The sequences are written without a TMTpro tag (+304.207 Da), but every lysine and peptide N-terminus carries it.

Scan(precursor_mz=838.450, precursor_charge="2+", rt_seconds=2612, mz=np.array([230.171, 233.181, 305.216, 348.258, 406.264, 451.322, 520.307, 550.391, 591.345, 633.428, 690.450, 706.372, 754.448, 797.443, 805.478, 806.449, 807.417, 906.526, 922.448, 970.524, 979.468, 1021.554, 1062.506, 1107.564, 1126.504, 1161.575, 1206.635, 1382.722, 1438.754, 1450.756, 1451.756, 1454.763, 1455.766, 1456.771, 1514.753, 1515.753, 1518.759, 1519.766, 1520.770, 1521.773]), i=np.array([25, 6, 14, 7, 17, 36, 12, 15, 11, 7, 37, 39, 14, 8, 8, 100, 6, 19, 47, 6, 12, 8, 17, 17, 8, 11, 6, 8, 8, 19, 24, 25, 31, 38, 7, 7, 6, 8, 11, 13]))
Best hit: TNADTDGM[+15.9949]VK
How sure: 99%
Calculated monoisotopic mass: 1674.8744 Da | Explained intensity: 63% | Bond coverage: 9 of 9 | Order taken from the database: none
Explained peaks: 305.216: tag ion, 406.264: b1, 451.322: y1, 520.307: b2, 550.391: y2, 591.345: b3, 633.428: y3-CH4SO, 690.450: y4-CH4SO, 706.372: b4, 754.448: y4, 805.478: y5-CH4SO, 806.449: p-CH4SO++, 807.417: b5, 906.526: y6-CH4SO, 922.448: b6, 970.524: y6, 979.468: b7, 1021.554: y7-CH4SO, 1062.506: b8-CH4SO, 1126.504: b8, 1161.575: b9-CH4SO, 1206.635: y9-CH4SO

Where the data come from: Organism of origin: Mus musculus. Sample conditions: run type: fraction series; material: hippocampus; fraction: 34. Digest: trypsin. Acquired on Orbitrap Exploris 480 with HCD.